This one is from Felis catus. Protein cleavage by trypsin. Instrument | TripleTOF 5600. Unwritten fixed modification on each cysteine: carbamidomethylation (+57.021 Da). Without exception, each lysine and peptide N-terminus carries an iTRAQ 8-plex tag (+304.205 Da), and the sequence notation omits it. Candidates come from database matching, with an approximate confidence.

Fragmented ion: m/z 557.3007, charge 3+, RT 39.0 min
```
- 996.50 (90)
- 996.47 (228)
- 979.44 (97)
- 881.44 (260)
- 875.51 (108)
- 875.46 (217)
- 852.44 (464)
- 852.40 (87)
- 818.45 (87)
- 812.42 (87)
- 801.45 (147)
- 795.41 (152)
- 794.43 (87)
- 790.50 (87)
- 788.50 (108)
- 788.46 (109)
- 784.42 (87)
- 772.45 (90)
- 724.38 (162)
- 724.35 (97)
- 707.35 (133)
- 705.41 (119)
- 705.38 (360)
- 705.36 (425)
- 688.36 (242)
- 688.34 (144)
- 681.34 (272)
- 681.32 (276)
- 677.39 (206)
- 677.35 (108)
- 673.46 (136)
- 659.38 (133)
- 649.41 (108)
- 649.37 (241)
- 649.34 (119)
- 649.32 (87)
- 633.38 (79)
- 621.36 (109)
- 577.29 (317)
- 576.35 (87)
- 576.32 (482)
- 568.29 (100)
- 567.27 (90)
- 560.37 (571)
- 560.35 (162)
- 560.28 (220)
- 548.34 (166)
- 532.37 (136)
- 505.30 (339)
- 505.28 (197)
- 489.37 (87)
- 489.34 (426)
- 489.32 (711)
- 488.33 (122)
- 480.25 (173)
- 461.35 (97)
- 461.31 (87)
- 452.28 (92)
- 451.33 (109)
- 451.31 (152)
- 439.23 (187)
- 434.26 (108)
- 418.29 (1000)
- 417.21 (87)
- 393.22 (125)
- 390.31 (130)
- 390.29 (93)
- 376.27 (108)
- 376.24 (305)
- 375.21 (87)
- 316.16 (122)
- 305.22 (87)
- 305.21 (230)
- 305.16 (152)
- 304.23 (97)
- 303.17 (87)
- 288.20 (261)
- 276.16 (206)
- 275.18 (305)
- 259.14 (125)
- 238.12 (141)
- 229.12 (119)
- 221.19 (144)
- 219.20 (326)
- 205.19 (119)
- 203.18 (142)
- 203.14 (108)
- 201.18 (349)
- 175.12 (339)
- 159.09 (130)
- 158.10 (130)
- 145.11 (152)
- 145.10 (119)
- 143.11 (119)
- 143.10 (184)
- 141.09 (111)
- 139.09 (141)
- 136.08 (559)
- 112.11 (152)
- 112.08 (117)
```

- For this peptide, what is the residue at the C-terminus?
  That is arginine (R).

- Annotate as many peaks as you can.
  175.12 y1, 393.22 y3, 724.38 y6, 795.41 y7, 852.44 y8, 505.30 b2, 576.32 b3, 705.38 b4, 818.45 b5, 875.46 b6, 305.16 y2-NH3, 560.28 y5-NH3, 707.35 y6-NH3, 548.34 a3

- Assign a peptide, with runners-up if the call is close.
  AEAELGAFPSAFR
Confidence: 99%